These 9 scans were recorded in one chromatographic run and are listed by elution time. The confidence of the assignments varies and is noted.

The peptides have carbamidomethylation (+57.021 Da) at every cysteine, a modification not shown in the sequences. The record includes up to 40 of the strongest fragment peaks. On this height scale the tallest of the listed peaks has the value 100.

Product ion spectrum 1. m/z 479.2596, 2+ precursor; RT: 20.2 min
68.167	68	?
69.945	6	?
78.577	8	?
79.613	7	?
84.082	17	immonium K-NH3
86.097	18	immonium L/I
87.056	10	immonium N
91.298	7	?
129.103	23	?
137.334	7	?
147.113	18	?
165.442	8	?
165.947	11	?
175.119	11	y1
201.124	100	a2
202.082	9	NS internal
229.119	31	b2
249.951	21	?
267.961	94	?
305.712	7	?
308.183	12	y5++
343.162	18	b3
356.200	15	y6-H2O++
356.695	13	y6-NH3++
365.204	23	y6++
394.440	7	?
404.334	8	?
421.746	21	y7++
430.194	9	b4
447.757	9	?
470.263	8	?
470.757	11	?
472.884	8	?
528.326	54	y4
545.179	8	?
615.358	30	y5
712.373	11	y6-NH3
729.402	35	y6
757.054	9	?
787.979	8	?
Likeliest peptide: DLNSPQKR (confidence 99%)
Elemental formula: C39H68N14O14
Bond coverage: 5 of 7
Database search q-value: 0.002
Taxon: Staphylococcus aureus

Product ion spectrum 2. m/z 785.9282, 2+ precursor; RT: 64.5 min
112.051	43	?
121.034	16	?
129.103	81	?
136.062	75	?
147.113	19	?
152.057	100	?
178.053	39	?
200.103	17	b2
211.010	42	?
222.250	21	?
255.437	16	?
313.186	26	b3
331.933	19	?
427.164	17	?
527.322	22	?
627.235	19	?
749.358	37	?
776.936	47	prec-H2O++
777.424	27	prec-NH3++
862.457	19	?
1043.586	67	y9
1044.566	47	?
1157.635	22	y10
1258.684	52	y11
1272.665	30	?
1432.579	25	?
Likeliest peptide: QAITNPN[Deamidated]TVQSIKR (confidence 45%); else QAITNPNTVQ[Deamidated]SIKR (confidence 10%)

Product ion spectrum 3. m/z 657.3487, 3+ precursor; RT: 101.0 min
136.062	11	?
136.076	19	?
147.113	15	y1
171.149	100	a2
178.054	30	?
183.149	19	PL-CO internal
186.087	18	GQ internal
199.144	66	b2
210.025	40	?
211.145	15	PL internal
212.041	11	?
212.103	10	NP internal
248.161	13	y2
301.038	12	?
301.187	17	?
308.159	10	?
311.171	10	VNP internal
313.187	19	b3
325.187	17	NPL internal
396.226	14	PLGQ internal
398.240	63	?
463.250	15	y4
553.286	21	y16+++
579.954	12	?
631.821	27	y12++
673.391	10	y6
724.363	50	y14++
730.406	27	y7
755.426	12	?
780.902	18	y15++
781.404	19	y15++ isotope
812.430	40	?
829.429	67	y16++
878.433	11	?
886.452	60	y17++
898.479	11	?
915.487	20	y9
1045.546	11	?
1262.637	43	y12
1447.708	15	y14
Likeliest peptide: VVNPLGQPIDGQGPINTTK with a sodium ion in place of a proton (+21.982 Da); the site is not settled (confidence 90%)
Taxon: Staphylococcus aureus

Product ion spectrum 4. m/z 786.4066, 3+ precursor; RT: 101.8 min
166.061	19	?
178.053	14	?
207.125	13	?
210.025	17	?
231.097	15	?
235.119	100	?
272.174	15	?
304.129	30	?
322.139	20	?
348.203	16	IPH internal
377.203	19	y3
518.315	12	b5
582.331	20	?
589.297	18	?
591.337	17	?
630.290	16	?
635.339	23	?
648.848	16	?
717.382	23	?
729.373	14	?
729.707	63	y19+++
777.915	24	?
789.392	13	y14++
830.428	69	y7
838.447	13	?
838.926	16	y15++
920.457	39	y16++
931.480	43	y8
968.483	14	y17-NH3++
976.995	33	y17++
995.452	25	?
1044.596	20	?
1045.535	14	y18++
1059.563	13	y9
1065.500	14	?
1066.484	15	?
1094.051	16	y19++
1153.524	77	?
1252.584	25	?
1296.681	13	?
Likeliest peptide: GIPHLYVTN[Deamidated]NSTKTPEQVTEK (confidence 50%); else GIPHLYVTNN[Deamidated]STKTPEQVTEK (confidence 45%)
Taxon: Staphylococcus aureus

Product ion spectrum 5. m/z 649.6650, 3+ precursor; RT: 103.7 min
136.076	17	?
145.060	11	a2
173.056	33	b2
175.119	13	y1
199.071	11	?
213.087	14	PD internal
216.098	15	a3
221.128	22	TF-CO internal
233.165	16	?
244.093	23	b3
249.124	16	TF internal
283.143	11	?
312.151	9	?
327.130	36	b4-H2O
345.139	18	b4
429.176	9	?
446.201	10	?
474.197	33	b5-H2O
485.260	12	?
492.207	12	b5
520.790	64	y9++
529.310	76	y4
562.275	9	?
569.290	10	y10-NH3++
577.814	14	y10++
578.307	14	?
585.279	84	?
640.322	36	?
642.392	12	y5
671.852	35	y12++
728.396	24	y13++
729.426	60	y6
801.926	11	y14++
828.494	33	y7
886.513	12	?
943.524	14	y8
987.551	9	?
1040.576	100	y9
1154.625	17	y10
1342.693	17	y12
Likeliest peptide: N[Deamidated]GATFISTNPDVSIPKER (confidence 98%)
Elemental formula: C84H135N23O30
Bond coverage: 13 of 17
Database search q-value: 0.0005
Taxon: Staphylococcus aureus

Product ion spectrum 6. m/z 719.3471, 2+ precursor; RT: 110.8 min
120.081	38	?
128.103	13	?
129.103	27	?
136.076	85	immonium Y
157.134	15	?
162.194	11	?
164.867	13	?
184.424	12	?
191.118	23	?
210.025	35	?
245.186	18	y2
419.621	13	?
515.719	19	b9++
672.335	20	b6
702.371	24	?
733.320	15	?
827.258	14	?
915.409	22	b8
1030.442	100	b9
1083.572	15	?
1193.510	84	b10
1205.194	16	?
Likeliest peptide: TRN[Deamidated]GEIQDDYII (confidence 75%)

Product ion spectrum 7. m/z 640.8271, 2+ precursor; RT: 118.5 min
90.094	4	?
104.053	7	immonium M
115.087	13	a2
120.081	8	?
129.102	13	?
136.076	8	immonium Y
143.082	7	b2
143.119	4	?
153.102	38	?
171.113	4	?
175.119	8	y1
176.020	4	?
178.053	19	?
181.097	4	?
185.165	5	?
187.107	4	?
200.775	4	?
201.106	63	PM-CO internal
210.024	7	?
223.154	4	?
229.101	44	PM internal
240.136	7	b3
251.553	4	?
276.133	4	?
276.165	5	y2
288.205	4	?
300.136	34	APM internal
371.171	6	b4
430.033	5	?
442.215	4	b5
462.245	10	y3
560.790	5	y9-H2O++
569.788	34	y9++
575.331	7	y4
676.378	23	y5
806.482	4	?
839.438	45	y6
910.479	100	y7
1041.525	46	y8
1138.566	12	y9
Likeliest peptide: AAPMAYTLWTR (confidence 99%)
Elemental formula: C59H89N15O15S
Bond coverage: 9 of 10
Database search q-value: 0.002
Taxon: Staphylococcus aureus

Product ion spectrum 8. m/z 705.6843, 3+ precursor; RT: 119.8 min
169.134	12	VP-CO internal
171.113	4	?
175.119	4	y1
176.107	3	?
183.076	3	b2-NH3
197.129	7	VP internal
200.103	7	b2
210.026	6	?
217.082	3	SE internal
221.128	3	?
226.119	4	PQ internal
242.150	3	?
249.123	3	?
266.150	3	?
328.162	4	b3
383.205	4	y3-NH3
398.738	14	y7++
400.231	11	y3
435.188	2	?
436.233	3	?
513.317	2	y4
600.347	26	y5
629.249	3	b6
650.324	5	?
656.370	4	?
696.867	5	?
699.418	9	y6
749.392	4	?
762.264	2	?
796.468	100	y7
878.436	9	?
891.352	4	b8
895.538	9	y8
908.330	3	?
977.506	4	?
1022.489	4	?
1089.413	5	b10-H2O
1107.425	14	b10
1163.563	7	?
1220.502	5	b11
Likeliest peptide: AQQN[Deamidated]GEFDSEIVPVSIPQR (confidence 95%)
Elemental formula: C91H143N25O33
Bond coverage: 12 of 18
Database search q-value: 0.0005
Taxon: Staphylococcus aureus

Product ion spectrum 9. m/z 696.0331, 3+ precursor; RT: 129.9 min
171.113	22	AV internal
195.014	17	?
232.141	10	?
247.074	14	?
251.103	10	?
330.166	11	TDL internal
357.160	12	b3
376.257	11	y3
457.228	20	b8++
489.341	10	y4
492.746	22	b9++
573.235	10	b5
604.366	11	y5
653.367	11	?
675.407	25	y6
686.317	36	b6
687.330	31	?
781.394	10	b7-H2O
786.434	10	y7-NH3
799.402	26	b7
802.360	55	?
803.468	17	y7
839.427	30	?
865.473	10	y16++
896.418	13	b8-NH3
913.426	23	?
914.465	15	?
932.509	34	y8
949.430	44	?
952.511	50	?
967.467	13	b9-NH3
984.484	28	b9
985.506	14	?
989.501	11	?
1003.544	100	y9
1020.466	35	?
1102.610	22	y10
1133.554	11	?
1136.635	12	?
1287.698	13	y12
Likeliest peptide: MN[Ammonia-loss]KTDLINAVAEQADLTKK (confidence 75%)

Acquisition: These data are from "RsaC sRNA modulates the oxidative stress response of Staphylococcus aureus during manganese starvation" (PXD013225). The origin of the sample is Staphylococcus aureus. The study examines how the atypical small RNA RsaC of Staphylococcus aureus controls the oxidative stress response, manganese import and nutritional immunity. Label-free proteomics compared cytoplasmic proteins of tested strains grown for 6 h in BHI or in manganese-depleted (chelex-treated) BHI with or without added MnCl2. Conditions of this sample: material: cytoplasmic proteins; method: label-free nanoLC-MS/MS. The protease used was trypsin.